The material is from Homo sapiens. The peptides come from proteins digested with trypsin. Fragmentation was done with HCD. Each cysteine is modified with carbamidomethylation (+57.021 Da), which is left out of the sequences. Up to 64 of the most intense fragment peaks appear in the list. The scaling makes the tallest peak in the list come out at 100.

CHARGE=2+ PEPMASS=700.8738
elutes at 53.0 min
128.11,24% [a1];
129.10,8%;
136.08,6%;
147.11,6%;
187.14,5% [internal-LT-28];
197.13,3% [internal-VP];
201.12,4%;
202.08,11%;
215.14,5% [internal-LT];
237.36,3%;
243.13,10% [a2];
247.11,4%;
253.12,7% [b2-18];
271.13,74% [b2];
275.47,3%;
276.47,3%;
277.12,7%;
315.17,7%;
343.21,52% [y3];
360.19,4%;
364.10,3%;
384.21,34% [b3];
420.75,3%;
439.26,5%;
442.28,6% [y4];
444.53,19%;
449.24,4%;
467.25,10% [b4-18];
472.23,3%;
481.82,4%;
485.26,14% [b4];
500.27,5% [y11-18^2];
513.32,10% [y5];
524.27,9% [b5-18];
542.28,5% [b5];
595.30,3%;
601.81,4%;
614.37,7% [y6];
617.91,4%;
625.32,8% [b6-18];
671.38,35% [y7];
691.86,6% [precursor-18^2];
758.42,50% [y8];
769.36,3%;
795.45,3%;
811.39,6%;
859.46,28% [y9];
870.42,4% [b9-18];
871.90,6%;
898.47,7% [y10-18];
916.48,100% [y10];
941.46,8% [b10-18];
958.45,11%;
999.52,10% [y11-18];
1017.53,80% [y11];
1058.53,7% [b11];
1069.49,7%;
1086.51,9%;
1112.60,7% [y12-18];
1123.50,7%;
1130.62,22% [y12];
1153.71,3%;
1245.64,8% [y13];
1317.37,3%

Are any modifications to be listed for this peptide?
Yes, the following: acetylation on the N-terminus.

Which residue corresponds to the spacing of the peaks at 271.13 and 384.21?
Observed 113.08, residue mass 113.08, matched to leucine or isoleucine (L/I).

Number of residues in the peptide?
14 residues long.

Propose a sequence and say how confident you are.
* (+42.01)-LDLTGTSGTAVPAR, high

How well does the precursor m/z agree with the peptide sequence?
The error is +1.7 ppm relative to the theoretical m/z of 700.8726.

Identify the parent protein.
Heat shock 70 kDa protein 12A (HSPA12A, O43301), residues 626 to 639.